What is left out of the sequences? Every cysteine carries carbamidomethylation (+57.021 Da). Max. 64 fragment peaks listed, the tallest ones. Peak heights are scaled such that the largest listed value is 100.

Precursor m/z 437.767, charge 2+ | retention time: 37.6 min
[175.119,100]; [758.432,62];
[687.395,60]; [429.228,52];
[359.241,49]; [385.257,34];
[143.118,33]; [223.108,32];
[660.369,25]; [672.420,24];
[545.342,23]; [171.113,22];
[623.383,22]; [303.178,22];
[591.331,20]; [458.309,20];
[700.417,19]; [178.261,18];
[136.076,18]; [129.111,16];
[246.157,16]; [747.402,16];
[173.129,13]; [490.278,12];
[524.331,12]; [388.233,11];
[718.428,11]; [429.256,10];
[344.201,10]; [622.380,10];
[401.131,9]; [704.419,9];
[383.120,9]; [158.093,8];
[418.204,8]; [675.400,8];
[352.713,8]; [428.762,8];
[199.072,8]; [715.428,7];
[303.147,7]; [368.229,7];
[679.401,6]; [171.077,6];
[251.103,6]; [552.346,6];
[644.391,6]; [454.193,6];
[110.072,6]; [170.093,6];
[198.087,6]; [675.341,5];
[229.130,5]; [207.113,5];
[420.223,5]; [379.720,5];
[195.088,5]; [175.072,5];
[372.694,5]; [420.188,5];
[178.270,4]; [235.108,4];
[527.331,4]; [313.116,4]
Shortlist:
* VAYRPLR - 95%
Modified residues: none | Formula: C40H67N13O9 | Precursor neutral mass: 873.519 Da
Fragment ions:
[175.119,100] = y1; [758.432,62] = y6-NH3;
[687.395,60] = y5-NH3; [429.228,52] = ?;
[359.241,49] = ?; [385.257,34] = y3;
[143.118,33] = a2; [223.108,32] = ?;
[660.369,25] = ?; [672.420,24] = a6;
[545.342,23] = ?; [171.113,22] = b2;
[623.383,22] = ?; [303.178,22] = ?;
[591.331,20] = ?; [458.309,20] = ?;
[700.417,19] = b6; [178.261,18] = ?;
[136.076,18] = imm(Y); [129.111,16] = ?;
[246.157,16] = ?; [747.402,16] = ?;
[173.129,13] = ?; [490.278,12] = b4;
[524.331,12] = y4-NH3; [388.233,11] = y6^2+;
[718.428,11] = ?; [429.256,10] = p-NH3^2+;
[344.201,10] = y5-NH3^2+; [622.380,10] = ?;
[401.131,9] = ?; [704.419,9] = y5;
[383.120,9] = ?; [158.093,8] = y1-NH3;
[418.204,8] = ?; [675.400,8] = ?;
[352.713,8] = y5^2+; [428.762,8] = p-H2O^2+;
[199.072,8] = ?; [715.428,7] = ?;
[303.147,7] = ?; [368.229,7] = y3-NH3;
[679.401,6] = ?; [171.077,6] = ?;
[251.103,6] = ?; [552.346,6] = ?;
[644.391,6] = ?; [454.193,6] = ?;
[110.072,6] = ?; [170.093,6] = ?;
[198.087,6] = ?; [675.341,5] = ?;
[229.130,5] = ?; [207.113,5] = internal-AY-CO;
[420.223,5] = ?; [379.720,5] = y6-NH3^2+;
[195.088,5] = ?; [175.072,5] = ?;
[372.694,5] = ?; [420.188,5] = ?;
[178.270,4] = ?; [235.108,4] = internal-AY;
[527.331,4] = ?; [313.116,4] = ?
Probably mixed in: QSDSVLAR, 2+, precursor 438.23. Ions: y2 246.157, y3 359.241, y4 458.309, y5 545.342, y6 660.369, y7 747.402

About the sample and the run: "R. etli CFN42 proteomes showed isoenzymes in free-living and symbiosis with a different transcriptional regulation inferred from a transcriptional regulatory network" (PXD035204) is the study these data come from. The analysed material came from Rhizobium etli CFN 42. Experimental condition: strain: CFN42; material: free-living cells; setting: free-living culture; time: 6 h growth; medium: minimal medium with ammonium chloride and succinate. Cleavage enzyme: trypsin. The peptide ions were fragmented by HCD; the mass spectrometer was LTQ.